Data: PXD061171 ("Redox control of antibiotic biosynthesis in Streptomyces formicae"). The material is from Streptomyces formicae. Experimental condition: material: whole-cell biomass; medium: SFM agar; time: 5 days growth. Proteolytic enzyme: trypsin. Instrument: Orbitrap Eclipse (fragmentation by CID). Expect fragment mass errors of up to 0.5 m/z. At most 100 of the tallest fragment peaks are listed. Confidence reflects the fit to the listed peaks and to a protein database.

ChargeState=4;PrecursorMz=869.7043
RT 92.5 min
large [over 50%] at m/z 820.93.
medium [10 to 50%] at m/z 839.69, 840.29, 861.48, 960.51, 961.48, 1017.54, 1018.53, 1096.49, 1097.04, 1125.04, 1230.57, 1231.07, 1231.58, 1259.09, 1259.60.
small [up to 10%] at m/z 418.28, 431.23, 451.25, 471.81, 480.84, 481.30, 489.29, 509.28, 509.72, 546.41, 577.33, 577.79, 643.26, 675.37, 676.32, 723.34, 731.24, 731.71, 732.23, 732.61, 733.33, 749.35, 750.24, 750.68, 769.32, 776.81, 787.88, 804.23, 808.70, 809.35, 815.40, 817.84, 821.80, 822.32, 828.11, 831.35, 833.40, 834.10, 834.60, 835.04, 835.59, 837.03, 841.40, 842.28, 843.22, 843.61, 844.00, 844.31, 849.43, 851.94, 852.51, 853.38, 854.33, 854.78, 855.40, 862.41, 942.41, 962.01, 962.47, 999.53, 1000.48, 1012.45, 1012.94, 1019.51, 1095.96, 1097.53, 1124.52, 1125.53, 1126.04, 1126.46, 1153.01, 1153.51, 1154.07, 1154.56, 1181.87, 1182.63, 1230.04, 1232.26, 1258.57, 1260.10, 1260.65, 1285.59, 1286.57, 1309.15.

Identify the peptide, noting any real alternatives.
(tmtpro)-LAGEGEVGPGGGPAGDLYVEIHELPHAVFQR
Reliability: secure
Could also be: n/a

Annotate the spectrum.
y(20)^2 (1125.04); y(23)^2 (1230.57); y(24)^2 (1259.09); y(24)^3 (839.69); b(1) (418.28); b(2) (489.29); b(4) (675.37); b(6) (861.48); b(7) (960.51); b(8) (1017.54); b(8)-H2O (999.53); b(10)-H2O or y(21)^2 (1153.51); b(4)+i (676.32); b(6)+i (862.41); b(7)+i (961.48); b(8)-H2O+i (1000.48); b(8)+i (1018.53)

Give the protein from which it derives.
Chaperone protein DnaJ (dnaJ, A0A291Q876), residues 232 to 262.

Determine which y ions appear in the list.
y20, y23 and y24.

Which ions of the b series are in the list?
b1, b2, b4, b6, b7 and b8.

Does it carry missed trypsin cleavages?
No site was missed.